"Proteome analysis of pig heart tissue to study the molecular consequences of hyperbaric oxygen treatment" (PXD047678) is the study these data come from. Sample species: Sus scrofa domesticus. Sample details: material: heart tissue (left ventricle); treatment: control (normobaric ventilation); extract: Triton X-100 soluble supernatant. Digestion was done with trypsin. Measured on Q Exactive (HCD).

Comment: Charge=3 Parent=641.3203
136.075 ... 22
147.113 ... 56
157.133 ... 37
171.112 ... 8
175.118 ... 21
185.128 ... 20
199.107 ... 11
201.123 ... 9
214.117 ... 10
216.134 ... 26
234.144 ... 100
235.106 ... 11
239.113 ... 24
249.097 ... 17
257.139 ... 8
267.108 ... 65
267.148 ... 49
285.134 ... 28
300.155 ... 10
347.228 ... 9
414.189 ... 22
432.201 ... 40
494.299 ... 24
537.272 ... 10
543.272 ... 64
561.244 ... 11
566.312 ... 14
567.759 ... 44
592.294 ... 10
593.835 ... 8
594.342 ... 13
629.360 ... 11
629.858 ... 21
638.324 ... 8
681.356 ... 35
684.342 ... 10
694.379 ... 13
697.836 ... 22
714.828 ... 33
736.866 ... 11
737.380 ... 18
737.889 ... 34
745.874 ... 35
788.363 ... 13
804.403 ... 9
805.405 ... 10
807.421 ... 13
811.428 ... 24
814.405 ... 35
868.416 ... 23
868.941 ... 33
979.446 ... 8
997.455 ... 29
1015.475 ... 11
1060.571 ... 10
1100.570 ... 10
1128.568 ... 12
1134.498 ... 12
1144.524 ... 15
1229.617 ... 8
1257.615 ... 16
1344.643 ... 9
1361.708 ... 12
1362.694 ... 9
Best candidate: FFHETEAPRPTDFLSK
Certainty: secure
Mods: none | Calculated monoisotopic mass: 1920.9370 Da | Mass error: +1.1 ppm | Bond coverage: 10 of 15 | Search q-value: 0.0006 | Neutral mass: 1920.939 Da
Fragment annotation: 147.113: y1; 171.112: int(PT-CO); 199.107: int(PT); 201.123: int(LS); 216.134: y2-H2O; 234.144: y2; 239.113: int(HE-CO); 249.097: int(HE-H2O); 257.139: int(FH-CO); 267.108: int(HE); 267.148: a2; 285.134: int(FH); 347.228: y3; 414.189: b3-H2O; 432.201: b3; 494.299: y4; 543.272: y14³⁺; 561.244: b4; 566.312: y10²⁺; 592.294: y5-NH3; 681.356: y12²⁺; 714.828: b12²⁺; 736.866: y13-H2O²⁺; 745.874: y13²⁺; 788.363: b13²⁺; 805.405: y14-H2O²⁺; 807.421: y7; 814.405: y14²⁺; 1060.571: y9; 1361.708: y12